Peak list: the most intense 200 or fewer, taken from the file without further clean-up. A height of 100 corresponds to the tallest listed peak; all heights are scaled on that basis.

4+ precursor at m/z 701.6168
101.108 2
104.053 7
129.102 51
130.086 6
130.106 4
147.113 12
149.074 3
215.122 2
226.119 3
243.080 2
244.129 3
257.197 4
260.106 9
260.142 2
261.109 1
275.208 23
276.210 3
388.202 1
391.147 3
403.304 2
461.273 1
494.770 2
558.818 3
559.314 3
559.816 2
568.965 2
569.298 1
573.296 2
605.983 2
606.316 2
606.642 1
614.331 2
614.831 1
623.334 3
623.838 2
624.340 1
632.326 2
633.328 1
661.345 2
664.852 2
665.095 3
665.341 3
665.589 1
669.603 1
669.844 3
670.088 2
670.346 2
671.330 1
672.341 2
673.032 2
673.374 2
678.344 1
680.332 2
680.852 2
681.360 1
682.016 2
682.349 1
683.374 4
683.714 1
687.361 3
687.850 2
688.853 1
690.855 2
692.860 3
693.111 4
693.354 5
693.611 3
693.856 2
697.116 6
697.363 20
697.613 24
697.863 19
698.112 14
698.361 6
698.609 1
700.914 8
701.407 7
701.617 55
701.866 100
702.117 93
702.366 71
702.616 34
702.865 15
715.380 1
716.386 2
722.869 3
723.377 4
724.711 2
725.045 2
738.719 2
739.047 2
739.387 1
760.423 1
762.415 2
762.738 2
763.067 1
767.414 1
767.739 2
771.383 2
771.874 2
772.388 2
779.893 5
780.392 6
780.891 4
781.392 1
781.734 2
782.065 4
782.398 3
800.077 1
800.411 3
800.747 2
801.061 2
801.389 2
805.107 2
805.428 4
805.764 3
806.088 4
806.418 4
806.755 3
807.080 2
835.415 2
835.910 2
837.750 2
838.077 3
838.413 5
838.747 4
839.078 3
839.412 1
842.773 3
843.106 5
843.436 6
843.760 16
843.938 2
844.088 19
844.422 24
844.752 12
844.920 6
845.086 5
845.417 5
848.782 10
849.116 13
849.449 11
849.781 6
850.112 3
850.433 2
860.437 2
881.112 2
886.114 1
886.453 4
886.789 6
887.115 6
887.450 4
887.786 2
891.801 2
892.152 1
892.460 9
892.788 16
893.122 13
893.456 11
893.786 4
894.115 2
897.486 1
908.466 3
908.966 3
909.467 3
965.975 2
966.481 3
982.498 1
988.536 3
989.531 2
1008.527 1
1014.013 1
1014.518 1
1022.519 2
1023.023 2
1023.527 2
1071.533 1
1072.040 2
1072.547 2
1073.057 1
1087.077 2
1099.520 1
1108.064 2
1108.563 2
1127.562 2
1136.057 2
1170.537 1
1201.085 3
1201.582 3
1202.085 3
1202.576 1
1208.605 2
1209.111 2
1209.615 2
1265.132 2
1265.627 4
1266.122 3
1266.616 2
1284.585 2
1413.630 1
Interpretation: KMQMLKLDKENALDRAEQAEADKK [0.50]; KMQMLKLDKENAIDRAEQAEADKK [0.50]
Precursor neutral mass: 2802.438 Da
Fragment assignments for the leading candidate: 147.11: y1, 275.21: y2, 461.27: y4, 661.35: y6, 573.30: y10++, 687.36: y12++, 722.87: y13++, 779.89: y14++, 908.47: y16++, 605.98: y16+++, 965.98: y17++, 1022.52: y18++, 682.02: y18+++, 724.71: y19+++, 762.42: y20+++, 1208.61: y21++, 806.09: y21+++, 848.78: y22+++, 892.46: y23+++, 260.14: b2, 388.20: b3, 632.33: b5, 760.42: b6, 988.54: b8, 494.77: b8++, 558.82: b9++, 623.33: b10++, 672.34: b17+++, 1072.04: b18++, 738.72: b19+++, 781.73: b20+++, 1265.13: b22++, 843.76: b22+++, 886.45: b23+++, 129.10: y1-H2O, 130.09: y1-NH3, 257.20: y2-H2O, 1127.56: y10-H2O, 678.34: y12-H2O++, 771.38: y14-NH3++, 835.42: y15-H2O++, 1014.01: y18-NH3++, 614.33: b10-H2O++, 101.11: a1, 697.12: prec-H2O++++, 697.36: prec-NH3++++, 701.62: prec++++, 244.13: internal DK, 260.11: internal MQ, 391.15: internal MQM, 104.05: Imm-M, 130.11: y1-H2O isotope, 261.11: internal MQ isotope, 276.21: y2 isotope, 606.32: y16+++ isotope, 614.83: b10-H2O++ isotope, 623.84: b10++ isotope, 624.34: b10++ 2nd isotope, 633.33: b5 isotope, 682.35: y18+++ isotope, 697.61: prec-NH3++++ isotope, 697.86: prec-NH3++++ 2nd isotope, 698.11: prec-NH3++++ 3rd isotope, 701.87: prec++++ isotope, 702.12: prec++++ 2nd isotope, 702.37: prec++++ 3rd isotope, 723.38: y13++ isotope, 725.05: y19+++ isotope, 739.05: b19+++ isotope, 739.39: b19+++ 2nd isotope, 780.39: y14++ isotope, 780.89: y14++ 2nd isotope, 781.39: y14++ 3rd isotope, 782.07: b20+++ isotope, 782.40: b20+++ 2nd isotope, 806.42: y21+++ isotope, 806.76: y21+++ 2nd isotope, 835.91: y15-H2O++ isotope, 844.09: b22+++ isotope, 844.42: b22+++ 2nd isotope, 844.75: b22+++ 3rd isotope, 849.12: y22+++ isotope, 849.45: y22+++ 2nd isotope, 849.78: y22+++ 3rd isotope, 886.79: b23+++ isotope, 892.79: y23+++ isotope, 893.12: y23+++ 2nd isotope, 893.46: y23+++ 3rd isotope, 908.97: y16++ isotope, 909.47: y16++ 2nd isotope, 966.48: y17++ isotope, 989.53: b8 isotope, 1014.52: y18-NH3++ isotope, 1023.02: y18++ isotope, 1023.53: y18++ 2nd isotope, 1072.55: b18++ isotope, 1073.06: b18++ 2nd isotope, 1209.11: y21++ isotope, 1209.62: y21++ 2nd isotope, 1265.63: b22++ isotope, 1266.12: b22++ 2nd isotope, 1266.62: b22++ 3rd isotope

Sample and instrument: Species sampled: Homo sapiens. Sample details: run type: fraction series; material: ureter tissue; clinical group: healthy; extract: whole tissue protein extract, OFFGel isoelectric focusing prefractionation, tryptic digest; method: Q Exactive, 120 min reversed-phase gradient, DDA; fraction: OFFGel fraction 2. Digestion of the proteins employed trypsin. Fragmentation: HCD.